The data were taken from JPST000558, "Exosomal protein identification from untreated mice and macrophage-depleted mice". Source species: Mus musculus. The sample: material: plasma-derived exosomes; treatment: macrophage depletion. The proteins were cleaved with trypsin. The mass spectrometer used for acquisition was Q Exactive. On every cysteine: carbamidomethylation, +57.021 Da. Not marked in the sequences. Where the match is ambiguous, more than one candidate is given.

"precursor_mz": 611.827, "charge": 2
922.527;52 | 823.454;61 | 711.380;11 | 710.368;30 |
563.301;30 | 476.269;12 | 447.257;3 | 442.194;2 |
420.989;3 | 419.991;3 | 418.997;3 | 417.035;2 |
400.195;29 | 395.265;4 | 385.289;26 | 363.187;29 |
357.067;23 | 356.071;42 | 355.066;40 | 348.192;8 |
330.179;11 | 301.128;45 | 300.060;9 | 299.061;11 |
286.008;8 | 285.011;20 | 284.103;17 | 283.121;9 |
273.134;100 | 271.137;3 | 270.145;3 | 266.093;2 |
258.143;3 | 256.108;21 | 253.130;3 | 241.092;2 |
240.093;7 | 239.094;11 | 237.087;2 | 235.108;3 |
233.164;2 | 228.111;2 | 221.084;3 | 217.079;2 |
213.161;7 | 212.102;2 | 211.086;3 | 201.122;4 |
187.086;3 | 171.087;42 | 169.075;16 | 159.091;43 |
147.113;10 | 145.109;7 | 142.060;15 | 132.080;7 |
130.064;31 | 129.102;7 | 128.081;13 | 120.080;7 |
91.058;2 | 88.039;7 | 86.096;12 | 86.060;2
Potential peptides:
1. NWVLFSLSEK (99%)
PTMs: none
Molecular formula: C58H87N13O16
Calculated mass: 1221.6394 Da
Taxon: Mus musculus
Measured neutral mass: 1221.639 Da
Residues whose order the peaks leave open: N1-W2, S8-E9
Matched peaks: imm(L/I) at 86.096 | imm(F) at 120.080 | y1-H2O at 129.102 | y1 at 147.113 | imm(W) at 159.091 | int SL at 201.122 | int SE at 217.079 | int FS at 235.108 | y2-H2O at 258.143 | a2 at 273.134 | b2-H2O at 283.121 | b2-NH3 at 284.103 | b2 at 301.128 | int LFS-H2O at 330.179 | int LFS at 348.192 | y3 at 363.187 | b3 at 400.195 | int VLFS at 447.257 | y4 at 476.269 | y5 at 563.301 | y6 at 710.368 | y7 at 823.454 | y8 at 922.527